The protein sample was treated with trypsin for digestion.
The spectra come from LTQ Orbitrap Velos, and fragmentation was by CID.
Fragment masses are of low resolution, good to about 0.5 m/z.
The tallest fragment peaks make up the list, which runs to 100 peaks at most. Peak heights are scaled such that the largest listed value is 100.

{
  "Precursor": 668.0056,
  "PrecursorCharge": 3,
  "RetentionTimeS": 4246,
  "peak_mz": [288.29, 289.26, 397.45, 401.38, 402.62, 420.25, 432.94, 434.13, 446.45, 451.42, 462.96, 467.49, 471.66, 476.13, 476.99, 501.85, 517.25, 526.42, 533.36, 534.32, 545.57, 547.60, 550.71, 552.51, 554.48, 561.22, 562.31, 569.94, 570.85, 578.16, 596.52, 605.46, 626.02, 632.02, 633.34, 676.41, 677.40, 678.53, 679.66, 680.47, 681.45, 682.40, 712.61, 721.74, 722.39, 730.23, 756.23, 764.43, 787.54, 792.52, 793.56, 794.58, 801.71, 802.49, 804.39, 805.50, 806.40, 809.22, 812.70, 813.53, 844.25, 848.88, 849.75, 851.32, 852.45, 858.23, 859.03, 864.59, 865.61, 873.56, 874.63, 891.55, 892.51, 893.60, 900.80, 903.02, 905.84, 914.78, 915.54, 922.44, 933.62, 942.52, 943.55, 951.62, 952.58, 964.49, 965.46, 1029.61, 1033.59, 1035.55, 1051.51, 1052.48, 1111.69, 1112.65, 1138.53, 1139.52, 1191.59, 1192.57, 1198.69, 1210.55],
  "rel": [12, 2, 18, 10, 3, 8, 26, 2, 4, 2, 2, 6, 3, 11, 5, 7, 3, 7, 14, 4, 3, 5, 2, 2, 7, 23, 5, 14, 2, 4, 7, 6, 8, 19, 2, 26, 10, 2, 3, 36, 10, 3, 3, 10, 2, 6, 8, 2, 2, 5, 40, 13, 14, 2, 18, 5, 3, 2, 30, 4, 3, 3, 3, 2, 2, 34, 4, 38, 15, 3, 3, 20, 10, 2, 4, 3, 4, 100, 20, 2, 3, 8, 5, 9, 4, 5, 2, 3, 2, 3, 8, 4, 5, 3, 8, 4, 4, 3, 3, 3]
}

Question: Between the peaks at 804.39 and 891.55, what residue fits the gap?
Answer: The spacing comes out at 87.16. That corresponds to serine (S), residue mass 87.03.

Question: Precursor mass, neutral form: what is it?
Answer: 2000.995 Da = 3 × (m/z − 1.00728).

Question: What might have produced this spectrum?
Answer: [+304.2054]-DLFLASC[+57.0215]SQDC[+57.0215]LIR - firm, 99%

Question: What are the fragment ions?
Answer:
y2	288.29
y3	401.38
y5	676.41
y6	804.39
y7	891.55
y7^2+	446.45
y8	1051.51
y8^2+	526.42
y9	1138.53
y9^2+	569.94
y10^2+	605.46
b1	420.25
b2	533.36
b3	680.47
b4	793.56
b4^2+	397.45
b5	864.59
b5^2+	432.94
b6	951.62
b7	1111.69
b8	1198.69
b10^2+	721.74
b11^2+	801.71
b12^2+	858.23
b13^2+	914.78
b6-H2O	933.62
b2 isotope	534.32
y5 isotope	677.40
b3 isotope	681.45
b4 isotope	794.58
y6 isotope	805.50
b5 isotope	865.61
y7 isotope	892.51
b6 isotope	952.58
y8 isotope	1052.48
b7 isotope	1112.65
y9 isotope	1139.52

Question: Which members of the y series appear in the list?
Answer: y2, y3, y5, y6, y7, y8, y9 and y10.

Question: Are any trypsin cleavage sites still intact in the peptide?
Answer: It has none.